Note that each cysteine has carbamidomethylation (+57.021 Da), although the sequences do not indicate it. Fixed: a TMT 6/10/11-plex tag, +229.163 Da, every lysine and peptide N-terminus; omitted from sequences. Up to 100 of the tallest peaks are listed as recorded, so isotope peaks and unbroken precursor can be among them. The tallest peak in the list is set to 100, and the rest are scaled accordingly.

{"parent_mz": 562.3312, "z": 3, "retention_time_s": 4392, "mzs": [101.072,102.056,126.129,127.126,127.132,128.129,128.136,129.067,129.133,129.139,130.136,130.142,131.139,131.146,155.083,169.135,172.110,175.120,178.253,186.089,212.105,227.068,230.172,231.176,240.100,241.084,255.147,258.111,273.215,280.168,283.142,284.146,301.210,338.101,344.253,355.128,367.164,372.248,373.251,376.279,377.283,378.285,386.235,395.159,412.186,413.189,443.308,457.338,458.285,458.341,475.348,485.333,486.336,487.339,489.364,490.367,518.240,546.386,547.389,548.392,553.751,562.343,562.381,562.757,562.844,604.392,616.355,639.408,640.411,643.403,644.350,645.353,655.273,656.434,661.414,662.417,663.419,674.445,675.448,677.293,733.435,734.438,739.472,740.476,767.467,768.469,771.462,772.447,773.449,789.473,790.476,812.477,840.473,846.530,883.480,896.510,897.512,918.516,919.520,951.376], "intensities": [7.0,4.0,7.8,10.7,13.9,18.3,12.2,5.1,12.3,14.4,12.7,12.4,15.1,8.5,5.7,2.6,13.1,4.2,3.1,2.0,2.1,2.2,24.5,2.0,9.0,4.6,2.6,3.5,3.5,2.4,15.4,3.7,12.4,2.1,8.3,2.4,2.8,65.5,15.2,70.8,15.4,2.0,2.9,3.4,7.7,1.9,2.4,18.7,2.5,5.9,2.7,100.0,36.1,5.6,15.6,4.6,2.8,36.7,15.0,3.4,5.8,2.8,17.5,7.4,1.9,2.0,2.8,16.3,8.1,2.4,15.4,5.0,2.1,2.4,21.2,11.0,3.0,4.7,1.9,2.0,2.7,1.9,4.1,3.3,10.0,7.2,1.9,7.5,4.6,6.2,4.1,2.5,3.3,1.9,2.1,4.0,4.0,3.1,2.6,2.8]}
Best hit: AAIPGQEQDGIK [0.99]
Mods: only the fixed ones
Formula: C68[13C]8H127N17[15N]2O23
Calculated mass: 1683.9561 Da
Precursor mass error: +9.3 ppm
Intensity explained: 84%
Bonds covered: 10 of 11
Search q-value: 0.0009
Neutral mass: 1683.972 Da
Peak assignments: imm Q = 101.072; imm E = 102.056; tag reporter = 126.129; tag reporter = 127.126; tag reporter = 127.132; tag reporter = 128.129; tag reporter = 128.136; tag reporter = 129.133; tag reporter = 129.139; tag reporter = 130.136; tag reporter = 130.142; tag reporter = 131.139; tag reporter = 131.146; internal PG = 155.083; internal GQ = 186.089; tag ion = 230.172; tag ion isotope = 231.176; internal QE-H2O = 240.100; internal QE = 258.111; a1 = 273.215; internal PGQ = 283.142; internal PGQ isotope = 284.146; b1 = 301.210; a2 = 344.253; b2 = 372.248; b2 isotope = 373.251; y1 = 376.279; y1 isotope = 377.283; y1 2nd isotope = 378.285; y5-H2O²⁺ = 386.235; internal PGQE = 412.186; internal PGQE isotope = 413.189; a3 = 457.338; a3 isotope = 458.341; b3 = 485.333; b3 isotope = 486.336; b3 2nd isotope = 487.339; y2 = 489.364; y2 isotope = 490.367; y3 = 546.386; y3 isotope = 547.389; y3 2nd isotope = 548.392; b5 = 639.408; b5 isotope = 640.411; y4-H2O = 643.403; internal PGQEQD = 655.273; y4 = 661.414; y4 isotope = 662.417; y4 2nd isotope = 663.419; a6 = 739.472; a6 isotope = 740.476; b6 = 767.467; b6 isotope = 768.469; y5-H2O = 771.462; y5-NH3 = 772.447; y5-NH3 isotope = 773.449; y5 = 789.473; y5 isotope = 790.476; b7 = 896.510; b7 isotope = 897.512; y6 = 918.516; y6 isotope = 919.520

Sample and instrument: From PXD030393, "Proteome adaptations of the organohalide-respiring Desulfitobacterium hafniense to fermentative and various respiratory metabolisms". Taxonomy: Desulfitobacterium hafniense DCB-2. Desulfitobacterium hafniense strain DCB-2 was grown in six conditions (pyruvate fermentation and five respiratory combinations of electron donors: pyruvate, lactate, H2; and acceptors: fumarate, the organohalide 3-chloro-4-hydroxyphenylacetate) to identify proteins linked to each energy metabolism. Triplicate cultures (18 samples) were split over two TMT10plex sets with a pooled bridge channel, each set fractionated into 12 OFF-Gel fractions. Experimental condition: strain: DCB-2; material: cells; extract: OFF-Gel peptide fraction; fraction: 02. The sample was digested using trypsin. MS2 spectra: HCD, acquired on Orbitrap Fusion Lumos.